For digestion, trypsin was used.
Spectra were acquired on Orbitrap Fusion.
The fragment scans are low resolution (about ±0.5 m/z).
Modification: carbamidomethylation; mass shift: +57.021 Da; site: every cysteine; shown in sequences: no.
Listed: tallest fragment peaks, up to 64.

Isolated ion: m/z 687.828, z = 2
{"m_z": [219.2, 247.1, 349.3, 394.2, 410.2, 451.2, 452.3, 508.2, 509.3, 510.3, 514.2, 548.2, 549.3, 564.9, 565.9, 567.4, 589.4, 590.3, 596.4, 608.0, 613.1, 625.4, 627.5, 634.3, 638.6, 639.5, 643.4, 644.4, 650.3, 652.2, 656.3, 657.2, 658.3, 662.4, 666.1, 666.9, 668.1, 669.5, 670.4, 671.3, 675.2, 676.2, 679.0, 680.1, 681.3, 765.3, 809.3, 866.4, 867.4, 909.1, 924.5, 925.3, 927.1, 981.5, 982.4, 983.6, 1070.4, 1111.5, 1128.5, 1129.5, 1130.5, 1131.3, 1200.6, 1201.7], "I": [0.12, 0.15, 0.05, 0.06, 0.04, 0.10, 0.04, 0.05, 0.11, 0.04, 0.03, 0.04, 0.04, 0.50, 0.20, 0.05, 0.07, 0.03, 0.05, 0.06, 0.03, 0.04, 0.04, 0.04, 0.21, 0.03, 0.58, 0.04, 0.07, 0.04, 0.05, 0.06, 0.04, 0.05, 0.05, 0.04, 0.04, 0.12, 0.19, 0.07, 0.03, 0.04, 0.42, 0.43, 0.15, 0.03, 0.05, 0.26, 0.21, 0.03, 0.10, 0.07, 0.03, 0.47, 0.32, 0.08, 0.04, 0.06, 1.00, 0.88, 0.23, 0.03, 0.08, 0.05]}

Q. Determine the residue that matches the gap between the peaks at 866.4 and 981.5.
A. A gap of 115.1 fits aspartate (D), residue mass 115.0.

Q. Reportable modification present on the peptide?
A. No, none.

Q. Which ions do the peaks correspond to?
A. y3 451.2 | y6 866.4 | y7 981.5 | y8 1128.5 | y8^2 564.9 | y9^2 638.6 | b2 247.1 | b3 394.2 | b4 509.3 | b6 809.3 | b7 924.5 | b9 1200.6 | y4-18 548.2 | y5-18 662.4 | y8-17 1111.5 | b8-17 1070.4 | a2 219.2 | precursor-18^2 679.0 | b4+i 510.3 | b7+i 925.3 | y7+i 982.4 | y8+i 1129.5 | b9+i 1201.7

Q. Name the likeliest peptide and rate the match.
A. {"VFFDWNDYLR": 0.99}

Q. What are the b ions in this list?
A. b2, b3, b4, b6, b7 and b9.

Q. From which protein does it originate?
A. alanine--glyoxylate transaminase (KP509_12G065300, A0A8T2TPJ6), residues 230 to 239.